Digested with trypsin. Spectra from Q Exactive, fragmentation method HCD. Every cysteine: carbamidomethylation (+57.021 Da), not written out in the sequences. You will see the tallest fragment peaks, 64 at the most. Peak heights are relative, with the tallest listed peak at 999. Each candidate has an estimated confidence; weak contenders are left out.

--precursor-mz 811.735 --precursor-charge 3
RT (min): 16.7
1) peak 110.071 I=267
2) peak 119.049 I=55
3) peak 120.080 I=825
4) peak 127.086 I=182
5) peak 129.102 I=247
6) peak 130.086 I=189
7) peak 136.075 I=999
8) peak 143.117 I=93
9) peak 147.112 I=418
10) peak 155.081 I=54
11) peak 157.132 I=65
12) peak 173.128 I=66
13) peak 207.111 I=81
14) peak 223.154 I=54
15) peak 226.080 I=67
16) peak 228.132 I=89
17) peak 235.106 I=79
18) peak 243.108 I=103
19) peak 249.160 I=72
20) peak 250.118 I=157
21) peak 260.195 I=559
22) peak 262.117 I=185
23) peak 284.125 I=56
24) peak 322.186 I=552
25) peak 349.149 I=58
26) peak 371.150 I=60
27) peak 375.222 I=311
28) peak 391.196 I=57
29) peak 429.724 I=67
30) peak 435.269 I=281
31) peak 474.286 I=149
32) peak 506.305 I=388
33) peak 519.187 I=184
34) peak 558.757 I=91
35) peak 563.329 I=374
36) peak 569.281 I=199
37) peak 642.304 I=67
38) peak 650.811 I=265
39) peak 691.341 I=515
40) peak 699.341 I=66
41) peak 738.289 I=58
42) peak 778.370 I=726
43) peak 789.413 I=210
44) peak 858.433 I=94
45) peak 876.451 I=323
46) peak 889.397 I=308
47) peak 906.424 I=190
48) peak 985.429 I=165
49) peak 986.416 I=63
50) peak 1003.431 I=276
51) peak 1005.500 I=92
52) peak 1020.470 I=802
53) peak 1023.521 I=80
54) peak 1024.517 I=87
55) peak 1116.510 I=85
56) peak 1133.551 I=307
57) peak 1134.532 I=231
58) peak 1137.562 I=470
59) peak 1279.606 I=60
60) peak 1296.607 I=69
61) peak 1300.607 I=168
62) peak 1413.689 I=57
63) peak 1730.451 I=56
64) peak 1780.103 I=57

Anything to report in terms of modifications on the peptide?
No modification to report.

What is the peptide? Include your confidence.
ALHLAGPESFNYLNQSGCVDIK (0.99)

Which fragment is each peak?
immonium H (110.071), immonium F (120.080), int(GP-CO) (127.086), y(1)-H2O (129.102), y(1)-NH3 (130.086), immonium Y (136.075), y(1) (147.112), int(GP) (155.081), a(2) (157.132), int(SF-CO) (207.111), int(LN) (228.132), int(SF) (235.106), int(NQ) (243.108), y(2) (260.195), int(FN) (262.117), int(GPE) (284.125), b(3) (322.186), int(SFN) (349.149), int(GPES) (371.150), y(3) (375.222), int(NYL) (391.196), b(9)-H2O++ (429.724), b(4) (435.269), y(4) (474.286), b(5) (506.305), y(10)-NH3++ (558.757), b(6) (563.329), b(11)++ (569.281), b(12)-NH3++ (642.304), b(12)++ (650.811), y(6) (691.341), y(7) (778.370), b(8) (789.413), b(9)-H2O (858.433), b(9) (876.451), y(8)-NH3 (889.397), y(8) (906.424), y(9)-NH3 (1003.431), b(10)-H2O (1005.500), y(9) (1020.470), b(10) (1023.521), b(10) 13C (1024.517), y(20)-NH3++ (1116.510), y(10) (1133.551), b(11) (1137.562), y(11)-NH3 (1279.606), y(11) (1296.607), b(12) (1300.607), b(13) (1413.689)